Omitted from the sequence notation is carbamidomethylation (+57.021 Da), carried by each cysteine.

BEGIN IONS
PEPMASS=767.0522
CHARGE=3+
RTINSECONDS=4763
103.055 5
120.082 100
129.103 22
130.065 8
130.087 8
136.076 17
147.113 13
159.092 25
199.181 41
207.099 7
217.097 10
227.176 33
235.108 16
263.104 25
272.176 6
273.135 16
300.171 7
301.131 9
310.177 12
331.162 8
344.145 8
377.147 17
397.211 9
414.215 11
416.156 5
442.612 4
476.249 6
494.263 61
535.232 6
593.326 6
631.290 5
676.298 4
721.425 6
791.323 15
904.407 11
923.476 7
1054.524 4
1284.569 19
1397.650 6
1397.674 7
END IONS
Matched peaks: 147.113 [y1 +K] | 310.177 [y2 +Y] | 397.211 [y3 +S] | 494.263 [y4 +P] | 593.326 [y5 +V] | 721.425 [y6 +K] | 923.476 [y8 +SD] | 1054.524 [y9 +M] | 1284.569 [y11 +DD] | 1397.650 [y12 +I] | 263.104 [b2 +FD] | 377.147 [b3 +N] | 676.298 [b5 +WL] | 129.103 [y1-18] | 130.087 [y1-17] | 476.249 [y4-18] | 235.108 [a2] | 199.181 [int(LL-28)] | 227.176 [int(LL)] | 272.176 [int(WL-28)] | 273.135 [int(NW-28)] | 300.171 [int(WL)] | 301.131 [int(NW)] | 331.162 [int(SDK)] | 344.145 [int(IDD)] | 414.215 [int(NWL)] | 416.156 [int(DNW)] | 120.082 [immonium F] | 136.076 [immonium Y] | 159.092 [immonium W]
First choice: FDNWLLIIDDMSDKVPSYK, confident, 99%
Calculated mass: 2298.1242 Da
Precursor mass error: +4.6 ppm
Explained intensity: 87%
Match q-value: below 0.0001
Observed mass: 2298.135 Da

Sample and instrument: The sample: material: cell pellet. Proteins were digested with trypsin. Instrument = Q Exactive.